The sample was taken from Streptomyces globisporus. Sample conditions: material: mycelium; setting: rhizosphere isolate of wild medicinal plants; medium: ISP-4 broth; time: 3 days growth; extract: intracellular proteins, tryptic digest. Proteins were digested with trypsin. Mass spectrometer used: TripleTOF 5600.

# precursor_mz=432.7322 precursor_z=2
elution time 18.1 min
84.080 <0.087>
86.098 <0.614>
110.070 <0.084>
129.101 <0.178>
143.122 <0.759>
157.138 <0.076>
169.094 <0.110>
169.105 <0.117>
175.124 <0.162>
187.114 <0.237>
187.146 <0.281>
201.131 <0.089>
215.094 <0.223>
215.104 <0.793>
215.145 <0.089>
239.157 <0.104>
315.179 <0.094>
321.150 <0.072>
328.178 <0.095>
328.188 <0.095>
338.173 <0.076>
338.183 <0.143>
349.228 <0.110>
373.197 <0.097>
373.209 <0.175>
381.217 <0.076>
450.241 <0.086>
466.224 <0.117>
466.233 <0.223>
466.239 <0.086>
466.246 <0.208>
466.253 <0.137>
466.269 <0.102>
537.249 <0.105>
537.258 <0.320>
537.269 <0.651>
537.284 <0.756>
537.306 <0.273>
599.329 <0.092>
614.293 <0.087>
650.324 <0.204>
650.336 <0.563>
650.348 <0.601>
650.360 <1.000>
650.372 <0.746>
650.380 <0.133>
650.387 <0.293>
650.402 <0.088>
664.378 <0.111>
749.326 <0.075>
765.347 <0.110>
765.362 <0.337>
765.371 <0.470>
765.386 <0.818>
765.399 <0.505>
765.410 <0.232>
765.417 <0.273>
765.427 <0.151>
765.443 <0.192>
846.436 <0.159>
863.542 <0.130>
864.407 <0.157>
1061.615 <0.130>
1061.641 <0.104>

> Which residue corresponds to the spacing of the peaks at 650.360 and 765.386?
It works out to 115.026, which fits aspartate (D) (residue mass 115.027).

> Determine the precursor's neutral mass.
863.450 Da, i.e. (m/z − 1.00728) × 2.

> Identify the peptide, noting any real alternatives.
VDLAQYR
Assignment confidence: 99%

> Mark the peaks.
86.098 [imm L/I]; 215.104 [b2]; 321.150 [y2-NH3]; 328.188 [b3]; 338.183 [y2]; 381.217 [b4-H2O]; 466.239 [y3]; 537.284 [y4]; 650.360 [y5]; 765.386 [y6]

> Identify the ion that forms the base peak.
Ion y5 is the peak at m/z 650.360: the last 5 residues (LAQYR), charge 1+.

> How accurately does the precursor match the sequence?
Using the theoretical m/z of 432.7323, one obtains an error of -0.3 ppm.